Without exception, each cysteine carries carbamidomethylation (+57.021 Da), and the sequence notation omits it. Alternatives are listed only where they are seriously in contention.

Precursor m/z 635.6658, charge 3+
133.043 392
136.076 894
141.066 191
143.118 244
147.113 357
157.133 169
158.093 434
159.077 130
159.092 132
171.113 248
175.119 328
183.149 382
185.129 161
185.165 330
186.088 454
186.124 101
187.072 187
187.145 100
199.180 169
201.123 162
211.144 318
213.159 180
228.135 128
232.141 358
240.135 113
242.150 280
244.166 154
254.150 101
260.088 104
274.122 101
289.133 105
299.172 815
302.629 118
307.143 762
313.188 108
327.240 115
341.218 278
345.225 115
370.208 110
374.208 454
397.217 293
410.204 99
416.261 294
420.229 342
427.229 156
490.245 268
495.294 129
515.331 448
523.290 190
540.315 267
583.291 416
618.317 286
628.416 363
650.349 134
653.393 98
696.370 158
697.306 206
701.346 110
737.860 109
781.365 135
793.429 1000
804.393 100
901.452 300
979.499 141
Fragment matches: 133.043 is imm C(cam); 136.076 is imm Y; 141.066 is int(AS-H2O); 143.118 is int(GI-CO); 147.113 is y1; 157.133 is int(AI-CO); 158.093 is a2; 159.077 is int(AS); 171.113 is int(GI); 183.149 is int(PL-CO); 185.129 is int(AI); 186.088 is b2; 187.072 is int(GE); 211.144 is int(PL); 242.150 is int(IAG); 260.088 is int(SDG); 274.122 is int(IC); 289.133 is y2-H2O; 299.172 is b3; 307.143 is y2; 313.188 is int(AGIA); 374.208 is int(PLY); 397.217 is y6^2+; 420.229 is y3; 490.245 is y8^2+; 523.290 is b6-NH3; 540.315 is b6; 583.291 is y4; 653.393 is b7; 696.370 is y5; 793.429 is y6; 979.499 is y8
Assignment: NAIIAGIASDGEPLYICK (prob. 0.99)
Modifications: only the fixed ones
Formula: C84H137N21O27S
Calculated monoisotopic mass: 1903.9713 Da
Matched intensity: 64%
Bond coverage: 11 of 17
Protein match: Uncharacterized protein (EmuJ_000127000, A0A087VZ45)
Position in protein: 82-99
Precursor neutral mass: 1903.976 Da
Order not shown by the fragments: N1-A2, I4-G6, A8-D10, G11-E12
Looks chimeric with: DGKADTISCDTLLVAIGR (3+, m/z 635.66): 175.119 is y1; 232.141 is y2; 345.225 is y3; 416.261 is y4; 515.331 is y5; 628.416 is y6; 701.346 is b7

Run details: Organism(s): Echinococcus multilocularis. Experimental condition: material: metacestode vesicle tissue; method: nanoLC C18, Q Exactive, data-dependent label-free. Digest: trypsin. Peptides were fragmented with HCD.